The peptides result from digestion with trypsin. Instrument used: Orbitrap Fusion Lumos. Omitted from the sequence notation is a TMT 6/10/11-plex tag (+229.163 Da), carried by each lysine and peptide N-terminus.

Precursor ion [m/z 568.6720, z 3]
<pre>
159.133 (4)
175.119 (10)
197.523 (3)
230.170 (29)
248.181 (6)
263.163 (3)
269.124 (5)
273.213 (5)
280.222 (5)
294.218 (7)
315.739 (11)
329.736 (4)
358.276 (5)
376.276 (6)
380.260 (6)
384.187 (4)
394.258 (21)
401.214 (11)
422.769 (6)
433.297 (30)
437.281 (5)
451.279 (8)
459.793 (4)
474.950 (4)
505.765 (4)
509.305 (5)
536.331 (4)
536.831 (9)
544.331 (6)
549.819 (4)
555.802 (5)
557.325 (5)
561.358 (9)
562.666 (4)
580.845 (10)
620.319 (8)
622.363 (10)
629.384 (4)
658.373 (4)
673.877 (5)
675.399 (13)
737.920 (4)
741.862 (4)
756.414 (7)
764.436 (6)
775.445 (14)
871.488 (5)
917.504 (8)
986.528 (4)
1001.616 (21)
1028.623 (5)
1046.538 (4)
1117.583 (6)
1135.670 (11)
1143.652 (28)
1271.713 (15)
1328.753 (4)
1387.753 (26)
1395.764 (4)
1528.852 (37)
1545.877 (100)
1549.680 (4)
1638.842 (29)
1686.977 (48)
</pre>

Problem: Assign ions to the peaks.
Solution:
mz,ion
376.28,y1 +K
433.30,y2 +G
561.36,y3 +Q
675.40,y4 +N
917.50,y7 +GGQ
1046.54,y8 +E
1117.58,y9 +A
294.22,b1(2+) +K
329.74,b2(2+) +A
394.26,b3(2+) +E
422.77,b4(2+) +G
451.28,b5(2+) +G
1143.65,b7 +QN
1271.71,b8 +Q
544.33,y3-NH3
658.37,y4-NH3
562.67,precursor-H2O(3+)
230.17,intact tag

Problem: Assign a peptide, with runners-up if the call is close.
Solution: KAEGGQNQGK [very strong]

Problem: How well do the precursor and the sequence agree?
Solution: The theoretical m/z is 568.6718, which gives an error of +0.4 ppm.

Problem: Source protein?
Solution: Ribosome-binding protein 1 (RRBP1, Q28298), residues 251 to 260.

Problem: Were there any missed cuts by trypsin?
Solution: 1 found, after K1.

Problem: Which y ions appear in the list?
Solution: y1, y2, y3, y4, y7, y8 and y9.